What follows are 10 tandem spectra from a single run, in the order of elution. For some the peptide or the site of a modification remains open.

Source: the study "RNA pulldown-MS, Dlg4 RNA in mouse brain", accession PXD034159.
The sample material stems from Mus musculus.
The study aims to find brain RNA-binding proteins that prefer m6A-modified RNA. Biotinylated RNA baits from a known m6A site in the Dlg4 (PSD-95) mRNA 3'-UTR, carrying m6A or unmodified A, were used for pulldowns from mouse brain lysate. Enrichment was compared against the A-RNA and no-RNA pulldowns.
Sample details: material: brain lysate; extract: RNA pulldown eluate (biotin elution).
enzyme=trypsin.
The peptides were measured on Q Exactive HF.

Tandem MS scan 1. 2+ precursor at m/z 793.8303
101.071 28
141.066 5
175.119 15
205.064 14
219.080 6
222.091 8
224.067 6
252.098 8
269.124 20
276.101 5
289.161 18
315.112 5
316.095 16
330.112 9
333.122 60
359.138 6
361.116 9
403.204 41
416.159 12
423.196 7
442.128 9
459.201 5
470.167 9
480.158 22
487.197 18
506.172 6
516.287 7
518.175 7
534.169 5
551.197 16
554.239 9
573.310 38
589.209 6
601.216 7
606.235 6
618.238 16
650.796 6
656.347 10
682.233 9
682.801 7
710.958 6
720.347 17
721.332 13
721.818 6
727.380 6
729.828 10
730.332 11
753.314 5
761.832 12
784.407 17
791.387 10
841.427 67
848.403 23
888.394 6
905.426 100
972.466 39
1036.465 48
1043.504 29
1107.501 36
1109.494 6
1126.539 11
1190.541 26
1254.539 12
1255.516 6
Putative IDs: {"MGQM(diox)AMGGAM(ox)GINNR": "80%", "M(diox)GQMAMGGAM(ox)GINNR": "10%"}
The fragments leave the site open.
Fragment assignments, taking the likeliest candidate:
101.071 28 Imm-Q
141.066 5 n/a
175.119 15 y(1)
205.064 14 n/a
219.080 6 n/a
222.091 8 n/a
224.067 6 n/a
252.098 8 n/a
269.124 20 n/a
276.101 5 GAM(ox) internal
289.161 18 y(2)
315.112 5 n/a
316.095 16 n/a
330.112 9 n/a
333.122 60 GGAM(ox) internal
359.138 6 n/a
361.116 9 n/a
403.204 41 y(3)
416.159 12 n/a
423.196 7 n/a
442.128 9 n/a
459.201 5 n/a
470.167 9 n/a
480.158 22 b(4)
487.197 18 n/a
506.172 6 n/a
516.287 7 y(4)
518.175 7 n/a
534.169 5 b(5)-NH3
551.197 16 b(5)
554.239 9 n/a
573.310 38 y(5)
589.209 6 n/a
601.216 7 n/a
606.235 6 n/a
618.238 16 n/a
650.796 6 n/a
656.347 10 y(6)-CH4SO
682.233 9 b(6)
682.801 7 n/a
710.958 6 n/a
720.347 17 y(6)
721.332 13 n/a
721.818 6 n/a
727.380 6 y(7)-CH4SO
729.828 10 n/a
730.332 11 n/a
753.314 5 n/a
761.832 12 prec-CH4SO^2
784.407 17 y(8)-CH4SO
791.387 10 y(7)
841.427 67 y(9)-CH4SO
848.403 23 y(8)
888.394 6 y(9)-NH3
905.426 100 y(9)
972.466 39 y(10)-CH4SO
1036.465 48 y(10)
1043.504 29 y(11)-CH4SO
1107.501 36 y(11)
1109.494 6 n/a
1126.539 11 n/a
1190.541 26 n/a
1254.539 12 n/a
1255.516 6 n/a

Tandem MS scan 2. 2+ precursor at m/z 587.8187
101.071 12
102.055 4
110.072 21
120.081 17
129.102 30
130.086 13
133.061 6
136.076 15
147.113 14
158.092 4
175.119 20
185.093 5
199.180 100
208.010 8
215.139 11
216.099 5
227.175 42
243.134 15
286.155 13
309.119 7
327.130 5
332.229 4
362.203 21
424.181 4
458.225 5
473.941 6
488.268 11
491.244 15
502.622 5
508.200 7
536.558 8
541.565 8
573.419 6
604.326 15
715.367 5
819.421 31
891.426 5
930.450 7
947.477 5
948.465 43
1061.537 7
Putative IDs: {"LLESQLQ(deam)SQK": "95%"}
Fragment assignments:
101.071 12 Imm-Q
102.055 4 Imm-E
110.072 21 n/a
120.081 17 n/a
129.102 30 y(1)-H2O
130.086 13 y(1)-NH3
133.061 6 n/a
136.076 15 n/a
147.113 14 y(1)
158.092 4 n/a
175.119 20 n/a
185.093 5 n/a
199.180 100 a(2)
208.010 8 n/a
215.139 11 LE-CO internal
216.099 5 SQ internal
227.175 42 b(2)
243.134 15 LE internal
286.155 13 n/a
309.119 7 n/a
327.130 5 n/a
332.229 4 n/a
362.203 21 y(3)
424.181 4 n/a
458.225 5 LESQ internal
473.941 6 n/a
488.268 11 n/a
491.244 15 y(4)
502.622 5 n/a
508.200 7 n/a
536.558 8 n/a
541.565 8 n/a
573.419 6 n/a
604.326 15 y(5)
715.367 5 y(6)-NH3
819.421 31 y(7)
891.426 5 n/a
930.450 7 y(8)-H2O
947.477 5 n/a
948.465 43 y(8)
1061.537 7 y(9)

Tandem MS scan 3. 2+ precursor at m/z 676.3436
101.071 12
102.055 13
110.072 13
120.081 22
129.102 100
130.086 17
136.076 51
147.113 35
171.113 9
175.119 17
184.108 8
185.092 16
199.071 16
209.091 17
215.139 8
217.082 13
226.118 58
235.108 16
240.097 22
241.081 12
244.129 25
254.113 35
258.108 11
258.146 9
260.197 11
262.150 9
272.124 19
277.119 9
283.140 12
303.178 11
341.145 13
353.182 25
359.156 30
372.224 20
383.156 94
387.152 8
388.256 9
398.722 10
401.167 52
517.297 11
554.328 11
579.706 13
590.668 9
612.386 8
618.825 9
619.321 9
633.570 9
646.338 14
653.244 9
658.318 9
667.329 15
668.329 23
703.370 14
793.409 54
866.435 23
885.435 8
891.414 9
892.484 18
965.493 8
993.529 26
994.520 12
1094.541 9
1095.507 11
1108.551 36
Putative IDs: {"N(deam)KDTVFEEQIK": "98%"}
Fragment assignments:
101.071 12 Imm-Q
102.055 13 Imm-E
110.072 13 n/a
120.081 22 Imm-F
129.102 100 y(1)-H2O
130.086 17 y(1)-NH3
136.076 51 n/a
147.113 35 y(1)
171.113 9 n/a
175.119 17 n/a
184.108 8 n/a
185.092 16 n/a
199.071 16 n/a
209.091 17 n/a
215.139 8 n/a
217.082 13 n/a
226.118 58 b(2)-H2O
235.108 16 n/a
240.097 22 n/a
241.081 12 n/a
244.129 25 b(2)
254.113 35 n/a
258.108 11 n/a
258.146 9 n/a
260.197 11 y(2)
262.150 9 n/a
272.124 19 n/a
277.119 9 n/a
283.140 12 n/a
303.178 11 n/a
341.145 13 b(3)-H2O
353.182 25 n/a
359.156 30 b(3)
372.224 20 n/a
383.156 94 n/a
387.152 8 EEQ internal
388.256 9 y(3)
398.722 10 n/a
401.167 52 n/a
517.297 11 y(4)
554.328 11 n/a
579.706 13 n/a
590.668 9 n/a
612.386 8 n/a
618.825 9 y(10)^2
619.321 9 y(10)^2 M+1
633.570 9 n/a
646.338 14 y(5)
653.244 9 n/a
658.318 9 n/a
667.329 15 prec-H2O^2
668.329 23 n/a
703.370 14 n/a
793.409 54 y(6)
866.435 23 n/a
885.435 8 n/a
891.414 9 n/a
892.484 18 y(7)
965.493 8 n/a
993.529 26 y(8)
994.520 12 n/a
1094.541 9 n/a
1095.507 11 n/a
1108.551 36 y(9)

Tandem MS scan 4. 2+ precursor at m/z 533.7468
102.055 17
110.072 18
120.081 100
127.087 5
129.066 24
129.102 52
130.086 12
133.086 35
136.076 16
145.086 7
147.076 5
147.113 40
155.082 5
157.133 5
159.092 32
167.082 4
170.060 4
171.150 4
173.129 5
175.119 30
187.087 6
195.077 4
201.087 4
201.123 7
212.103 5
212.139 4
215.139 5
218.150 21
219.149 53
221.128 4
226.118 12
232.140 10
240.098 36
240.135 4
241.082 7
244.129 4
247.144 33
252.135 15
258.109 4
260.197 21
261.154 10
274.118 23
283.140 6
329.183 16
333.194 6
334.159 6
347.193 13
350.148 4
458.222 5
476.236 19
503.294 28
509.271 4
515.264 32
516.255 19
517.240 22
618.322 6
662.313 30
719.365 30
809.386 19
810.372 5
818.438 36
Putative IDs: {"EQFWEQ(deam)AK": "99%"}
Fragment assignments:
102.055 17 a(1)
110.072 18 n/a
120.081 100 Imm-F
127.087 5 n/a
129.066 24 n/a
129.102 52 y(1)-H2O
130.086 12 y(1)-NH3
133.086 35 n/a
136.076 16 n/a
145.086 7 n/a
147.076 5 n/a
147.113 40 y(1)
155.082 5 n/a
157.133 5 n/a
159.092 32 Imm-W
167.082 4 n/a
170.060 4 n/a
171.150 4 n/a
173.129 5 n/a
175.119 30 n/a
187.087 6 n/a
195.077 4 n/a
201.087 4 n/a
201.123 7 y(2)-NH3
212.103 5 n/a
212.139 4 n/a
215.139 5 n/a
218.150 21 y(2)
219.149 53 n/a
221.128 4 n/a
226.118 12 n/a
232.140 10 n/a
240.098 36 b(2)-H2O
240.135 4 n/a
241.082 7 b(2)-NH3
244.129 4 n/a
247.144 33 n/a
252.135 15 n/a
258.109 4 b(2)
260.197 21 n/a
261.154 10 n/a
274.118 23 n/a
283.140 6 n/a
329.183 16 y(3)-H2O
333.194 6 n/a
334.159 6 n/a
347.193 13 y(3)
350.148 4 n/a
458.222 5 y(4)-H2O
476.236 19 y(4)
503.294 28 n/a
509.271 4 n/a
515.264 32 n/a
516.255 19 n/a
517.240 22 n/a
618.322 6 n/a
662.313 30 y(5)
719.365 30 n/a
809.386 19 y(6)
810.372 5 n/a
818.438 36 n/a

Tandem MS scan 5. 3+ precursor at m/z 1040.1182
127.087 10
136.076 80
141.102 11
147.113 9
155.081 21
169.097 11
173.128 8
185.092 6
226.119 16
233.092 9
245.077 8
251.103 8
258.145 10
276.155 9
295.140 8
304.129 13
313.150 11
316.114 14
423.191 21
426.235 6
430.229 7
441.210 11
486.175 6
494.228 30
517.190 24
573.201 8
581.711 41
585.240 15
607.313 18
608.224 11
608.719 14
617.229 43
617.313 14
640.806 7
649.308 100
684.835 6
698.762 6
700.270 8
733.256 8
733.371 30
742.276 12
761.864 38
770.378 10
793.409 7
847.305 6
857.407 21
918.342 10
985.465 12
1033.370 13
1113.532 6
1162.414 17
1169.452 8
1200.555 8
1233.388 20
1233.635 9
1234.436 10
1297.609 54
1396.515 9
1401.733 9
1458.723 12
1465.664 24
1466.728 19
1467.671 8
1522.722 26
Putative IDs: {"NSMHVDM(diox)ADEAYSIGPAPSQQSYLAM(ox)EK": "50%", "NSM(diox)HVDMADEAYSIGPAPSQQSYLAM(ox)EK": "35%"}
The fragments leave the site open.
Fragment assignments, taking the likeliest candidate:
127.087 10 GP-CO internal
136.076 80 Imm-Y
141.102 11 PA-CO internal
147.113 9 y(1)
155.081 21 GP internal
169.097 11 PA internal
173.128 8 n/a
185.092 6 PS internal
226.119 16 GPA internal
233.092 9 YS-H2O internal
245.077 8 DE internal
251.103 8 YS internal
258.145 10 y(2)-H2O
276.155 9 y(2)
295.140 8 PSQ-H2O internal
304.129 13 n/a
313.150 11 PSQ internal
316.114 14 ADE internal
423.191 21 y(3)
426.235 6 n/a
430.229 7 y(4)-CH4SO
441.210 11 PSQQ internal
486.175 6 n/a
494.228 30 y(4)
517.190 24 b(9)^2
573.201 8 b(10)-NH3^2
581.711 41 b(10)^2
585.240 15 n/a
607.313 18 y(5)
608.224 11 b(11)-H2O^2
608.719 14 b(11)-NH3^2
617.229 43 b(11)^2
617.313 14 y(11)-CH4SO^2
640.806 7 n/a
649.308 100 y(11)^2
684.835 6 n/a
698.762 6 b(12)^2
700.270 8 n/a
733.256 8 n/a
733.371 30 n/a
742.276 12 b(13)^2
761.864 38 y(14)^2
770.378 10 y(6)
793.409 7 y(7)-CH4SO
847.305 6 b(7)
857.407 21 y(7)
918.342 10 b(8)
985.465 12 y(8)
1033.370 13 b(9)
1113.532 6 y(9)
1162.414 17 b(10)
1169.452 8 n/a
1200.555 8 y(10)
1233.388 20 n/a
1233.635 9 n/a
1234.436 10 n/a
1297.609 54 y(11)
1396.515 9 b(12)
1401.733 9 n/a
1458.723 12 y(14)-CH4SO
1465.664 24 n/a
1466.728 19 n/a
1467.671 8 n/a
1522.722 26 y(14)

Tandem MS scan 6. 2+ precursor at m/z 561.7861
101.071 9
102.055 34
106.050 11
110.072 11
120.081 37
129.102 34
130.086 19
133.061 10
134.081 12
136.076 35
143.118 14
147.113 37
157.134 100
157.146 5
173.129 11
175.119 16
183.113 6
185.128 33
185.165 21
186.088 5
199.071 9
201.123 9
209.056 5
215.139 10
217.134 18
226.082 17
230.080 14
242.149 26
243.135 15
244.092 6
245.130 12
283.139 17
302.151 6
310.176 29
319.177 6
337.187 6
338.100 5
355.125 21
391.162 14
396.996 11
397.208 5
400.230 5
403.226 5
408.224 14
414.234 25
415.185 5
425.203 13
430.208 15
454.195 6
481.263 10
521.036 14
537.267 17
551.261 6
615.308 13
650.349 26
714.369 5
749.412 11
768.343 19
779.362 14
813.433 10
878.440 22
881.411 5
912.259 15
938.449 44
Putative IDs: {"ALGLN(deam)EVDYK": "95%"}
Fragment assignments:
101.071 9 n/a
102.055 34 Imm-E
106.050 11 n/a
110.072 11 n/a
120.081 37 n/a
129.102 34 y(1)-H2O
130.086 19 y(1)-NH3
133.061 10 n/a
134.081 12 n/a
136.076 35 Imm-Y
143.118 14 n/a
147.113 37 y(1)
157.134 100 a(2)
157.146 5 n/a
173.129 11 n/a
175.119 16 n/a
183.113 6 n/a
185.128 33 b(2)
185.165 21 n/a
186.088 5 n/a
199.071 9 n/a
201.123 9 n/a
209.056 5 n/a
215.139 10 n/a
217.134 18 n/a
226.082 17 n/a
230.080 14 n/a
242.149 26 b(3)
243.135 15 n/a
244.092 6 n/a
245.130 12 n/a
283.139 17 n/a
302.151 6 n/a
310.176 29 y(2)
319.177 6 n/a
337.187 6 n/a
338.100 5 n/a
355.125 21 n/a
391.162 14 n/a
396.996 11 n/a
397.208 5 n/a
400.230 5 n/a
403.226 5 n/a
408.224 14 n/a
414.234 25 n/a
415.185 5 GLN(deam)E internal
425.203 13 y(3)
430.208 15 n/a
454.195 6 n/a
481.263 10 n/a
521.036 14 n/a
537.267 17 n/a
551.261 6 n/a
615.308 13 n/a
650.349 26 n/a
714.369 5 n/a
749.412 11 n/a
768.343 19 y(6)
779.362 14 n/a
813.433 10 n/a
878.440 22 n/a
881.411 5 n/a
912.259 15 n/a
938.449 44 y(8)

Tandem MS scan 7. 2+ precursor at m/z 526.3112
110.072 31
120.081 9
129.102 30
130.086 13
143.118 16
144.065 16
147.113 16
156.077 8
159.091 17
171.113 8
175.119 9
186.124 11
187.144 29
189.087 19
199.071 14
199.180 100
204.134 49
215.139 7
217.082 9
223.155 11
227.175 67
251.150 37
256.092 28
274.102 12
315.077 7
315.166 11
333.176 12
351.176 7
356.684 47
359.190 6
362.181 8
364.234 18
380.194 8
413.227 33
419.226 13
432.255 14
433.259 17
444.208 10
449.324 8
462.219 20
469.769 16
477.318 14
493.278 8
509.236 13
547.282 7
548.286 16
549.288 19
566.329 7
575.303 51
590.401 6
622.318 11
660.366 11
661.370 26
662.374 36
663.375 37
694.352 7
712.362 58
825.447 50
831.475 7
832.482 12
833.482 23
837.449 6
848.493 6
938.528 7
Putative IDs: {"LLLHLEEGK": "99%"}
Fragment assignments:
110.072 31 Imm-H
120.081 9 n/a
129.102 30 y(1)-H2O
130.086 13 y(1)-NH3
143.118 16 n/a
144.065 16 n/a
147.113 16 y(1)
156.077 8 n/a
159.091 17 n/a
171.113 8 n/a
175.119 9 n/a
186.124 11 y(2)-H2O
187.144 29 n/a
189.087 19 n/a
199.071 14 n/a
199.180 100 a(2)
204.134 49 y(2)
215.139 7 n/a
217.082 9 n/a
223.155 11 LH-CO internal
227.175 67 b(2)
251.150 37 LH internal
256.092 28 n/a
274.102 12 n/a
315.077 7 n/a
315.166 11 y(3)-H2O
333.176 12 y(3)
351.176 7 n/a
356.684 47 y(6)^2
359.190 6 n/a
362.181 8 HLE-H2O internal
364.234 18 LLH internal
380.194 8 HLE internal
413.227 33 y(7)^2
419.226 13 n/a
432.255 14 n/a
433.259 17 n/a
444.208 10 y(4)-H2O
449.324 8 a(4)
462.219 20 y(4)
469.769 16 y(8)^2
477.318 14 b(4)
493.278 8 LHLE internal
509.236 13 HLEE internal
547.282 7 n/a
548.286 16 n/a
549.288 19 n/a
566.329 7 n/a
575.303 51 y(5)
590.401 6 b(5)
622.318 11 n/a
660.366 11 n/a
661.370 26 n/a
662.374 36 n/a
663.375 37 n/a
694.352 7 y(6)-H2O
712.362 58 y(6)
825.447 50 y(7)
831.475 7 n/a
832.482 12 n/a
833.482 23 n/a
837.449 6 n/a
848.493 6 b(7)
938.528 7 y(8)

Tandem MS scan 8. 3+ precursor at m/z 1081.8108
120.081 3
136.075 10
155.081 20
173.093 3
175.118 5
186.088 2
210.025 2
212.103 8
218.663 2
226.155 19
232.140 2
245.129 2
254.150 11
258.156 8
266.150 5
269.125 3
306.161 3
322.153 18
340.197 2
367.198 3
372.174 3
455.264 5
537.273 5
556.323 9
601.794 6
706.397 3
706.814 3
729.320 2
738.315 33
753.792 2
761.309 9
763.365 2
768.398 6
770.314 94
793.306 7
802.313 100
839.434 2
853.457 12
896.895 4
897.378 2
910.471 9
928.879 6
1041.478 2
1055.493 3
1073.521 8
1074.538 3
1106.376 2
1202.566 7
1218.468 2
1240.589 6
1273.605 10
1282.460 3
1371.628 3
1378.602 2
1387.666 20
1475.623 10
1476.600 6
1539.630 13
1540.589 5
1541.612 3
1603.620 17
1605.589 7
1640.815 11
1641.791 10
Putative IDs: {"FPPLGGGGGIGYEANPGVPPATMSGSMM(diox)GSDM(ox)R": "15%", "FPPLGGGGGIGYEANPGVPPATMSGSM(diox)MGSDM(ox)R": "15%"}
The fragments leave the site open.
Fragment assignments, taking the likeliest candidate:
120.081 3 Imm-F
136.075 10 Imm-Y
155.081 20 PG internal
173.093 3 AT internal
175.118 5 y(1)
186.088 2 AN internal
210.025 2 n/a
212.103 8 NP internal
218.663 2 n/a
226.155 19 n/a
232.140 2 n/a
245.129 2 b(2)
254.150 11 PGV internal
258.156 8 y(2)-CH4SO
266.150 5 PPA internal
269.125 3 NPG internal
306.161 3 n/a
322.153 18 y(2)
340.197 2 n/a
367.198 3 PPAT internal
372.174 3 n/a
455.264 5 b(4)
537.273 5 n/a
556.323 9 n/a
601.794 6 n/a
706.397 3 n/a
706.814 3 n/a
729.320 2 n/a
738.315 33 n/a
753.792 2 y(14)^2
761.309 9 n/a
763.365 2 n/a
768.398 6 n/a
770.314 94 y(15)-CH4SO^2
793.306 7 y(15)-H2O^2
802.313 100 y(15)^2
839.434 2 n/a
853.457 12 b(10)
896.895 4 n/a
897.378 2 n/a
910.471 9 b(11)
928.879 6 y(18)^2
1041.478 2 n/a
1055.493 3 n/a
1073.521 8 b(12)
1074.538 3 n/a
1106.376 2 y(10)
1202.566 7 b(13)
1218.468 2 n/a
1240.589 6 n/a
1273.605 10 b(14)
1282.460 3 n/a
1371.628 3 n/a
1378.602 2 n/a
1387.666 20 b(15)
1475.623 10 n/a
1476.600 6 n/a
1539.630 13 n/a
1540.589 5 n/a
1541.612 3 n/a
1603.620 17 y(15)
1605.589 7 n/a
1640.815 11 b(18)
1641.791 10 n/a

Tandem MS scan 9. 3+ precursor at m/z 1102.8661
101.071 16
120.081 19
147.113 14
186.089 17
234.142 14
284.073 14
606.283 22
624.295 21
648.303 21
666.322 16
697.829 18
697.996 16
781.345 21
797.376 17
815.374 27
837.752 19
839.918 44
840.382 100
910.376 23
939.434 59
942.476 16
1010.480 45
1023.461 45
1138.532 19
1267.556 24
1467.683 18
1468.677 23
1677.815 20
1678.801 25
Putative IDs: {"GQEHTIDELKQDSFPISLEQAVTDAAM(ox)TSK isolated at M+1": "98%"}
Fragment assignments:
101.071 16 Imm-Q
120.081 19 Imm-F
147.113 14 y(1)
186.089 17 b(2)
234.142 14 y(2)
284.073 14 n/a
606.283 22 y(6)-H2O
624.295 21 y(6)
648.303 21 b(6)-H2O
666.322 16 b(6)
697.829 18 b(12)^2
697.996 16 n/a
781.345 21 b(7)
797.376 17 n/a
815.374 27 n/a
837.752 19 n/a
839.918 44 n/a
840.382 100 y(8)
910.376 23 b(8)
939.434 59 y(9)
942.476 16 n/a
1010.480 45 y(10)
1023.461 45 b(9)
1138.532 19 y(11)
1267.556 24 y(12)
1467.683 18 y(14)
1468.677 23 y(14) M+1
1677.815 20 y(16)
1678.801 25 n/a

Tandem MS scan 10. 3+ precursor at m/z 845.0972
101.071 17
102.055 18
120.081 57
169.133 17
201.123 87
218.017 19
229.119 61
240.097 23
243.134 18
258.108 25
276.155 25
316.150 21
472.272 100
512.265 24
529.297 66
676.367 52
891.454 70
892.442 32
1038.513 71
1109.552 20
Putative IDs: {"N(deam)LSPVVSNELLEQAFSQFGPVEK": "85%"}
Fragment assignments:
101.071 17 Imm-Q
102.055 18 Imm-E
120.081 57 Imm-F
169.133 17 n/a
201.123 87 a(2)
218.017 19 n/a
229.119 61 b(2)
240.097 23 EQ-H2O internal
243.134 18 EL internal
258.108 25 EQ internal
276.155 25 y(2)
316.150 21 b(3)
472.272 100 y(4)
512.265 24 b(5)
529.297 66 y(5)
676.367 52 y(6)
891.454 70 y(8)
892.442 32 n/a
1038.513 71 y(9)
1109.552 20 y(10)